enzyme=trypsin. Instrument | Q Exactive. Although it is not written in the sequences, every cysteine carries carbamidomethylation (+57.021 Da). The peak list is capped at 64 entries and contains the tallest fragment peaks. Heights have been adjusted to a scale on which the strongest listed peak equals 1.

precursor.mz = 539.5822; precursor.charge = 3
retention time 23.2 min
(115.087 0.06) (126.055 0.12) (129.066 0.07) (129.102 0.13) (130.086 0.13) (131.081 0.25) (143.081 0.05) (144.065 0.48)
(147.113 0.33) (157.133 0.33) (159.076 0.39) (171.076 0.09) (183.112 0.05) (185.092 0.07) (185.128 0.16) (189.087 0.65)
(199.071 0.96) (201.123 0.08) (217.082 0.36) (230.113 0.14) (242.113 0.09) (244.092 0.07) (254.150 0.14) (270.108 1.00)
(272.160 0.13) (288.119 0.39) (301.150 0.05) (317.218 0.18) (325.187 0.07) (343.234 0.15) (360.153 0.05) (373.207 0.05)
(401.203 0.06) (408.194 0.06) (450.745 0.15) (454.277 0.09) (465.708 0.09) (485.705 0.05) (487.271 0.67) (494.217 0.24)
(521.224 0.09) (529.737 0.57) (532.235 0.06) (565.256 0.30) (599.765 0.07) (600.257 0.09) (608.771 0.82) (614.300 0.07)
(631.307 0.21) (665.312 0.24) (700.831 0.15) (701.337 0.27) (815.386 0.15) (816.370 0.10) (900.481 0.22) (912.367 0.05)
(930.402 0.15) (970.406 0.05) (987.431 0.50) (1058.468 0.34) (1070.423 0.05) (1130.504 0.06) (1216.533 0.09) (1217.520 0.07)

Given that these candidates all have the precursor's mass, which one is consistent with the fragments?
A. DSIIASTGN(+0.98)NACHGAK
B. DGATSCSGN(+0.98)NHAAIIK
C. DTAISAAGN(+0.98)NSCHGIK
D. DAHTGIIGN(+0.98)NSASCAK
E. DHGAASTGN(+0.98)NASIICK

Choice C, DTAISAAGN(+0.98)NSCHGIK. b and y ions matched to peaks: 1 for A, 2 for B, 20 for C, 1 for D and 1 for E.

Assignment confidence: 0.85
Close rivals: DTAISAAGNN(+0.98)SCHGIK, 0.15
What each peak is under the best match:
- 147.113: y1
- 317.218: y3
- 454.277: y4
- 701.337: y6
- 815.386: y7
- 408.194: y7(2+)
- 930.402: y8
- 465.708: y8(2+)
- 987.431: y9
- 494.217: y9(2+)
- 1058.468: y10
- 529.737: y10(2+)
- 565.256: y11(2+)
- 1216.533: y12
- 608.771: y12(2+)
- 665.312: y13(2+)
- 700.831: y14(2+)
- 217.082: b2
- 288.119: b3
- 401.203: b4
- 129.102: y1-H2O
- 130.086: y1-NH3
- 970.406: y9-NH3
- 485.705: y9-NH3(2+)
- 521.224: y10-NH3(2+)
- 599.765: y12-H2O(2+)
- 600.257: y12-NH3(2+)
- 199.071: b2-H2O
- 270.108: b3-H2O
- 189.087: a2
- 373.207: a4
- 115.087: int AA-CO
- 129.066: int AG
- 131.081: int SA-CO
- 143.081: int AA
- 157.133: int AI-CO
- 159.076: int SA
- 183.112: int IS-H2O
- 185.128: int AI
- 201.123: int IS
- 230.113: int SAA
- 244.092: int AGN(+0.98)
- 254.150: int AIS-H2O
- 272.160: int AIS